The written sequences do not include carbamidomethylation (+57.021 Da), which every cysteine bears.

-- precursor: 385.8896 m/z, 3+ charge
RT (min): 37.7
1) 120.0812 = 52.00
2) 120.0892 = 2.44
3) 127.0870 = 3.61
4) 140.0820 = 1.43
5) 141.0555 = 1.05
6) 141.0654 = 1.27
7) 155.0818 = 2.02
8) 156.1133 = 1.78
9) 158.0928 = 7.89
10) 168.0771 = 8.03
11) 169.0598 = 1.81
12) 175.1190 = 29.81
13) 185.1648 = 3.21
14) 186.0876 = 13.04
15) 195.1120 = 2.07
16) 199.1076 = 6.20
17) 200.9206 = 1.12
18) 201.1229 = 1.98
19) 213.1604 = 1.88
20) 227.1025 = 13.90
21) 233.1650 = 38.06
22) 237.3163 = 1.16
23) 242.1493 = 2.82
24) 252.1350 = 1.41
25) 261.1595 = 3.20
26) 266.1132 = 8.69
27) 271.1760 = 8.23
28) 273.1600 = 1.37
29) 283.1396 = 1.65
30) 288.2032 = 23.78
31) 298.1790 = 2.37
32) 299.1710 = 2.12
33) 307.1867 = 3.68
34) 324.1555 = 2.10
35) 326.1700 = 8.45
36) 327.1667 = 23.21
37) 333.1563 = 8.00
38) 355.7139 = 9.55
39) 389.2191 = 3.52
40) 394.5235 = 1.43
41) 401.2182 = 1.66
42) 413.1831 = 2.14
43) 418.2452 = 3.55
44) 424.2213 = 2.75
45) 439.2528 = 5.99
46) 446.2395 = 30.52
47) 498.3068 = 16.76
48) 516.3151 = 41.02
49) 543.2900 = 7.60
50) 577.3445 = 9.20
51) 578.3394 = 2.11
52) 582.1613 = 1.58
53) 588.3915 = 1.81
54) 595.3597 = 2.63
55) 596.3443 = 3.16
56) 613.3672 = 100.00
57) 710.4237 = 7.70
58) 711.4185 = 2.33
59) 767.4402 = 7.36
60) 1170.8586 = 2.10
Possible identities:
1. FIQGPPEVIR (99%)
Elemental formula: C54H86N14O14
Mass error: +1.9 ppm
Explained intensity: 84%
Bond coverage: 7 of 9
Protein match: Ethylmalonyl-CoA decarboxylase (ECHDC1, Q9NTX5)
Protein positions: 252-261
Residues whose order the peaks leave open: F1-I2, E7-V8
Marked peaks: 613.37 = y5+ | 120.08 = immonium F | 516.32 = y4+ | 233.17 = a2+ | 446.24 = b4+ | 175.12 = y1+ | 288.20 = y2+ | 498.31 = y4-H2O+ | 227.10 = int PE | 186.09 = int QG | 355.71 = y6++ | 326.17 = int PEV | 271.18 = y2-NH3+ | 158.09 = y1-NH3+ | 710.42 = y6+ | 543.29 = b5+ | 767.44 = y7+ | 199.11 = int PE-CO | 439.25 = y8-H2O++ | 307.19 = y5++ | 127.09 = int GP-CO | 418.25 = a4+ | 389.22 = b3+ | 185.16 = int VI-CO | 261.16 = b2+ | 596.34 = y5-NH3+ | 242.15 = int IQ | 595.36 = y5-H2O+ | 298.18 = y5-H2O++ | 299.17 = y8+++ | 324.16 = int PPE | 195.11 = int PP | 155.08 = int GP | 213.16 = int VI | 283.14 = int QGP | 252.14 = int GPP

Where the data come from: In terms of species, the sample is from Homo sapiens. Method used for fragmentation: HCD.